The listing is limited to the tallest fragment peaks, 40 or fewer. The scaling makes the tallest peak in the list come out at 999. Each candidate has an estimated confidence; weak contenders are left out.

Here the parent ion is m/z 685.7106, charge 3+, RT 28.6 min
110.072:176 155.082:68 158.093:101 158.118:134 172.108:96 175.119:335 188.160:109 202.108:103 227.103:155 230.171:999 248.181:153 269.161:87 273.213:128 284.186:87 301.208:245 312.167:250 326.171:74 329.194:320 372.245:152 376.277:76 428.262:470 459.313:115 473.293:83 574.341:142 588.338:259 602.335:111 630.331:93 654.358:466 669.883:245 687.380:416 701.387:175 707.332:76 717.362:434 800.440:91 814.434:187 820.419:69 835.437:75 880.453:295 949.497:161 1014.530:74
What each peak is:
int(PG)	155.082
y_1-NH3	158.093
y_1	175.119
int(PE)	227.103
intact tag	230.171
a_1	273.213
b_1	301.208
y_3-NH3	312.167
int(PEV)	326.171
y_3	329.194
b_2	372.245
y_4	428.262
int(TK[TMT6plex])	459.313
b_3	473.293
a_4	574.341
b_7++	588.338
b_4	602.335
y_6	654.358
y_10++	669.883
b_9++	701.387
b_5	717.362
b_11++	814.434
y_8	880.453
Best match: [TMT6plex]-AATEDTK[TMT6plex]PEPEVPGR (0.99)
Modified residues: a TMT 6/10/11-plex tag on the N-terminus and a TMT 6/10/11-plex tag on K7; Chemical formula: C83[13C]8H149N21[15N]2O30; Calculated monoisotopic mass: 2054.1050 Da; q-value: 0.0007; Protein: Rho GTPase-activating protein 31 (Arhgap31, A6X8Z5); Protein's organism: Mus musculus; Order taken from the database: T6-K7, P8-E9, P10-E11, P13-G14

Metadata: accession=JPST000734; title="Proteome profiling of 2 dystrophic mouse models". The sample under study is from Mus musculus. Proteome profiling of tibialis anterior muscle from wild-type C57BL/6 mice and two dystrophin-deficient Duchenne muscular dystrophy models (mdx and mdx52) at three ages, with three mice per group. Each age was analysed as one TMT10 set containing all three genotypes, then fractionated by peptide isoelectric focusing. Recorded for this sample: strain: C57BL/6 background; material: tibialis anterior muscle; health: mixed: healthy and Duchenne muscular dystrophy models; time: 16 weeks of age; multiplexed genotypes: wild type, mdx, mdx52 (3 mice each); fraction: IEF fraction 43. The enzyme used for digestion was trypsin. Instrument: Q Exactive (fragmentation by HCD).